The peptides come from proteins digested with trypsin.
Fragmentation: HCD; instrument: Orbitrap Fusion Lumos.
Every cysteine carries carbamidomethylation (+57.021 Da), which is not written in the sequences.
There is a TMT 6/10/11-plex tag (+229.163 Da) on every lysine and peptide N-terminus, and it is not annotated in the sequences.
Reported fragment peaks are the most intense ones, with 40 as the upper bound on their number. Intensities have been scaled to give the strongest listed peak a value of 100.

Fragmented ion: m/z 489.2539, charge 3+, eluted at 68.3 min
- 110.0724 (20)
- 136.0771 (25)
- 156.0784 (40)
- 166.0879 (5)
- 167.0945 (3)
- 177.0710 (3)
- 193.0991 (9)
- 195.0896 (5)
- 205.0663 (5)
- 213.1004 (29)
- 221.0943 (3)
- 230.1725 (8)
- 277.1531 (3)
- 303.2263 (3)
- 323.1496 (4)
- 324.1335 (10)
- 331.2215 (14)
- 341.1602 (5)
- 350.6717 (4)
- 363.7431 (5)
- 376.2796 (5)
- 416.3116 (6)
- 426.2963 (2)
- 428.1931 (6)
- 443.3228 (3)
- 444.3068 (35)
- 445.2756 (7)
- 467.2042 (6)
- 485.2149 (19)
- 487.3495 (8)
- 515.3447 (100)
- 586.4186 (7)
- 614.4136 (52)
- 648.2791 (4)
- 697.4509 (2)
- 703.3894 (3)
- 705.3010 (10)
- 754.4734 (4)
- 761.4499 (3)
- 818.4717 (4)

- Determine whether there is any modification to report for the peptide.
  Yes, this peptide has oxidation on M5.

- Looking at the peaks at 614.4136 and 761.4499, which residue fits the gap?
  Difference 147.0363, in line with methionine (M) with oxidation (residue mass 147.0354).

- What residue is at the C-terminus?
  Histidine (H).

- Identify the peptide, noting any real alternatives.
  TIAVM(+15.99)GYGSQGH (99%)

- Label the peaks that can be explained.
  156.0784 (y1); 213.1004 (y2); 341.1602 (y3); 428.1931 (y4); 485.2149 (y5); 648.2791 (y6); 705.3010 (y7); 331.2215 (b1); 444.3068 (b2); 515.3447 (b3); 614.4136 (b4); 761.4499 (b5); 818.4717 (b6); 195.0896 (y2-18); 323.1496 (y3-18); 324.1335 (y3-17); 467.2042 (y5-18); 426.2963 (b2-18); 697.4509 (b5-64); 754.4734 (b6-64); 303.2263 (a1); 416.3116 (a2); 487.3495 (a3); 586.4186 (a4); 177.0710 (internal M(+15.99)G-28); 193.0991 (internal GY-28); 205.0663 (internal M(+15.99)G); 221.0943 (internal GY); 110.0724 (imm(H)); 136.0771 (imm(Y)); 230.1725 (whole tag)

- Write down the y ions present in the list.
  y1, y2, y3, y4, y5, y6 and y7.

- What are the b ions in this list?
  b1, b2, b3, b4, b5 and b6.

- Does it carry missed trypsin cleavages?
  No missed sites.